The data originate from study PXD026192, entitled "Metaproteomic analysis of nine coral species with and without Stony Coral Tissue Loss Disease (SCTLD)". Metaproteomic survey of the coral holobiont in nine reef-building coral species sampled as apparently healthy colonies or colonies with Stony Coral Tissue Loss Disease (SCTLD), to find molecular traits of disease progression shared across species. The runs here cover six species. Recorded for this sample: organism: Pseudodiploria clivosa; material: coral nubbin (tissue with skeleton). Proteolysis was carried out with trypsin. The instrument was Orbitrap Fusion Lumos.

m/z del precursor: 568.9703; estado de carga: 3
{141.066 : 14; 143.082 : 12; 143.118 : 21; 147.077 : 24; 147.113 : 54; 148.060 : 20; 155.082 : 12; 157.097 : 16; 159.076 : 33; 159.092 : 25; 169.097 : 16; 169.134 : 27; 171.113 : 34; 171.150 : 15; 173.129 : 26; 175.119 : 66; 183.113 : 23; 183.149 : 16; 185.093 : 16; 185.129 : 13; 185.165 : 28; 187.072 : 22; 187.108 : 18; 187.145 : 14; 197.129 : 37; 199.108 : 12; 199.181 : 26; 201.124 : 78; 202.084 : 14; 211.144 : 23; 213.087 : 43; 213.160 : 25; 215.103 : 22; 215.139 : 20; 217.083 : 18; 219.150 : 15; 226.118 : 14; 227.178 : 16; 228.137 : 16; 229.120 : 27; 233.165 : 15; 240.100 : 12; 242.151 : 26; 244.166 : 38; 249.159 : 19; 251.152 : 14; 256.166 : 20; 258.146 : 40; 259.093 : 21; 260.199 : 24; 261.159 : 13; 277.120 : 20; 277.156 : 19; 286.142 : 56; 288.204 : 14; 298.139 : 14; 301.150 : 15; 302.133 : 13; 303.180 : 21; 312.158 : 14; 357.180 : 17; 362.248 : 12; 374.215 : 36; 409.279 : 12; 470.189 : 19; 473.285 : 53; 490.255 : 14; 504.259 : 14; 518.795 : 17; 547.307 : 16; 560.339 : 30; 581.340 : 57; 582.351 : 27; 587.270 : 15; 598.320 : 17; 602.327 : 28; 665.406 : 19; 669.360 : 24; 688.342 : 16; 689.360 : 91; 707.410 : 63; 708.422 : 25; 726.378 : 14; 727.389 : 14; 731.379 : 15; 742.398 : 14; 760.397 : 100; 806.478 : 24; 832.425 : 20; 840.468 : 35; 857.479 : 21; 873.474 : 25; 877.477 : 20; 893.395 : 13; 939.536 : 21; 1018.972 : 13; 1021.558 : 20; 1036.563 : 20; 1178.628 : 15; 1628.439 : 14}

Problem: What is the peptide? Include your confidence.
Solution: {"ADVIQAAYLASEVAQR": "99%"}

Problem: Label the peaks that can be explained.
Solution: 159.08 -> a2; 175.12 -> y1; 187.07 -> b2; 258.15 -> a3; 286.14 -> b3; 303.18 -> y2; 374.22 -> y3; 473.29 -> y4; 598.32 -> b6; 602.33 -> y5; 669.36 -> b7; 689.36 -> y6; 760.40 -> y7; 832.43 -> b8; 873.47 -> y8; 1178.63 -> y11

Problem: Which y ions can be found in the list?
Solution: y1, y2, y3, y4, y5, y6, y7, y8 and y11.

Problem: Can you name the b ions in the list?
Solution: b2, b3, b6, b7 and b8.

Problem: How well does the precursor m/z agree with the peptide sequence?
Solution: The m/z calculates to 568.9687, so the error is +2.8 ppm.